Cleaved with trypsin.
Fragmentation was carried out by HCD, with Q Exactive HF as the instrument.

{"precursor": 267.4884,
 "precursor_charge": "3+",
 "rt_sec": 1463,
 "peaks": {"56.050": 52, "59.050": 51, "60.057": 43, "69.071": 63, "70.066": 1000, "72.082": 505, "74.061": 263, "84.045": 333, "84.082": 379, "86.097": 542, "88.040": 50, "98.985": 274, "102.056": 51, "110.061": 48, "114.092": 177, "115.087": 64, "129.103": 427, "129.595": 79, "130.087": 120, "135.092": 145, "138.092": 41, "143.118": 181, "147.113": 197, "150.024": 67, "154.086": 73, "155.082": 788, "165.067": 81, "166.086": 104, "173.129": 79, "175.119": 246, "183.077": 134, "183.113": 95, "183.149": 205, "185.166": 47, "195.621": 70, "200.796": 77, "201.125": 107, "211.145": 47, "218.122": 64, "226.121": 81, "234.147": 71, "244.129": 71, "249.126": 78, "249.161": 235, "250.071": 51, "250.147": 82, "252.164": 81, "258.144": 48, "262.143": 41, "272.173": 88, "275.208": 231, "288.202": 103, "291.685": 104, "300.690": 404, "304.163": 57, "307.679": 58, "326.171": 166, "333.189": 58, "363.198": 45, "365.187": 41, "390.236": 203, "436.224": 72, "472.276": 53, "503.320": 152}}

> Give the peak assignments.
m/z 70.066: imm P
m/z 74.061: y1^2
m/z 84.045: imm E-H2O
m/z 84.082: imm K-NH3
m/z 86.097: imm L/I
m/z 88.040: imm D
m/z 102.056: a1
m/z 129.103: y1-H2O
m/z 129.595: y2-NH3^2
m/z 130.087: y1-NH3
m/z 147.113: y1
m/z 183.077: b2-H2O
m/z 195.621: y3^2
m/z 200.796: y5^3
m/z 252.164: y4^2
m/z 275.208: y2
m/z 291.685: y5-H2O^2
m/z 300.690: y5^2
m/z 326.171: PID internal
m/z 390.236: y3
m/z 503.320: y4

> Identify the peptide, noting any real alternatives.
EAPIDKK
Posterior probability: 0.98